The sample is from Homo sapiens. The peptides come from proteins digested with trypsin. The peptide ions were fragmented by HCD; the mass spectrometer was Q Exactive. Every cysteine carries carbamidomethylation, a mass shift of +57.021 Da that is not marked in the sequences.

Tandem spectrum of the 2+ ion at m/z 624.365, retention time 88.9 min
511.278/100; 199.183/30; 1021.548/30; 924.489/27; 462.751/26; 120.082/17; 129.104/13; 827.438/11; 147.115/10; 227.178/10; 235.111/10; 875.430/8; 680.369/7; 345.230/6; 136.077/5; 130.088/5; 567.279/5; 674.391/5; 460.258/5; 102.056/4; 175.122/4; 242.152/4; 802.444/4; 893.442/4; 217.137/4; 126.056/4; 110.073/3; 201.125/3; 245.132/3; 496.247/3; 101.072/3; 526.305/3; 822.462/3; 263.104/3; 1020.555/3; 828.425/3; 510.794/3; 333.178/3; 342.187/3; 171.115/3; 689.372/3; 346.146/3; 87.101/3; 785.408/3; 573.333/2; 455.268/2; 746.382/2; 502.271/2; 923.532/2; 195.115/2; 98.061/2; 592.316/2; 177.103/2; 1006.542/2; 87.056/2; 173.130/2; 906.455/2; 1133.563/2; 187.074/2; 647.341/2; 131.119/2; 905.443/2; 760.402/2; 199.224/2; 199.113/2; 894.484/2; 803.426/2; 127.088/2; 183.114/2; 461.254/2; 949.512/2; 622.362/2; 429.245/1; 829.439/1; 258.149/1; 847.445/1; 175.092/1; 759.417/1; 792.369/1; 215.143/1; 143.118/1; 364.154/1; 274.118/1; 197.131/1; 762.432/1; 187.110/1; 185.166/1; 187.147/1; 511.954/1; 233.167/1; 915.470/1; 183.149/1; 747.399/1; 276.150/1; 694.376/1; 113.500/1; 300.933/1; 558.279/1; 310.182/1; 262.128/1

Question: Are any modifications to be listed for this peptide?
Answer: Negative.

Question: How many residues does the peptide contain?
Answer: 11 amino acid residues.

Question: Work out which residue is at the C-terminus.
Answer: Lysine, K.

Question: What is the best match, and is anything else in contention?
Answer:
  IIPPFLAYGEK [confident, 99%]

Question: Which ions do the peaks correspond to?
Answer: {"y9²⁺": 511.278, "a2": 199.183, "y9": 1021.548, "y8": 924.489, "y8²⁺": 462.751, "Imm-F": 120.082, "y1-H2O": 129.104, "y7": 827.438, "y1": 147.115, "b2": 227.178, "int(AY)": 235.111, "y6": 680.369, "Imm-Y": 136.077, "y1-NH3": 130.088, "y5": 567.279, "Imm-E": 102.056, "int(PF-CO)": 217.137, "int(PF)": 245.132, "y4": 496.247, "int(PPFLA)": 526.305, "y3": 333.178, "int(PPF)": 342.187, "int(PPFLAY)": 689.372, "int(IPPF)": 455.268, "y9-H2O²⁺": 502.271, "int(PP)": 195.115, "int(PFLAY)": 592.316, "int(GE)": 187.074, "y2-H2O": 258.149}

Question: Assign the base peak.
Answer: The ion observed at m/z 511.278 is y9²⁺. It represents the last 9 residues (PPFLAYGEK), charge 2+.

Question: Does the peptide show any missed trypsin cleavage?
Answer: Count: 0.

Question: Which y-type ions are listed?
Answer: y1, y3, y4, y5, y6, y7, y8 and y9.